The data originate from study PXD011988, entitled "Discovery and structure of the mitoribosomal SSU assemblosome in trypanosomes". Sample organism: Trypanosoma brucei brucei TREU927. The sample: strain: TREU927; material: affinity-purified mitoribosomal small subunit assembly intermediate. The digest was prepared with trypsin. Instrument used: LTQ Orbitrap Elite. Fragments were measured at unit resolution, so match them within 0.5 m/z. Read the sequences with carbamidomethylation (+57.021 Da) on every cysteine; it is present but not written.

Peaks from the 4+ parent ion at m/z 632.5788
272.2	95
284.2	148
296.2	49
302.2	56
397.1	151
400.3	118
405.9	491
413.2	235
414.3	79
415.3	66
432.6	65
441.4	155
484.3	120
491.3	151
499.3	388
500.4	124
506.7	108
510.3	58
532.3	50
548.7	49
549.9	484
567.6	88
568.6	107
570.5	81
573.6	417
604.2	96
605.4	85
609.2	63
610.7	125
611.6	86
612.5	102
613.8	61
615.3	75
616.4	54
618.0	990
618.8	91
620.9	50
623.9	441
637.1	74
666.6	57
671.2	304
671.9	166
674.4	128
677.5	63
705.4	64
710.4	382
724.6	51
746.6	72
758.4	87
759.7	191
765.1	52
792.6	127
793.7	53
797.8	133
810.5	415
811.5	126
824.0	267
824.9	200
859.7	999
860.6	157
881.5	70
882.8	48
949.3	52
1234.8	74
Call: HTIFPHMEAAVPWEAPTLVQPR
Reliability: 0.99
PTMs: none
Monoisotopic mass: 2526.2842 Da
Error: +0.8 ppm
Explained intensity: 57%
Cleavages seen: 10 of 21
Observed mass: 2526.286 Da
Residues the ladder does not order: T2-A10, P16-T17, L18-V19, P21-R22
Matched peaks: b15²⁺ 859.7, b11²⁺ 618.0, y7²⁺ 405.9, b14³⁺ 549.9, b15³⁺ 573.6, y7 810.5, y4 or b4 499.3, b19³⁺ 710.4, b13²⁺ 759.7, y8²⁺ 441.4, y21³⁺ 797.8, y7-H2O 792.6, y7 M+1 811.5, y3 400.3, b10²⁺ 568.6, y5 612.5, y2 272.2, b11 1234.8, y8 881.5, a6 705.4, b12²⁺ 666.6, y7-H2O M+1 793.7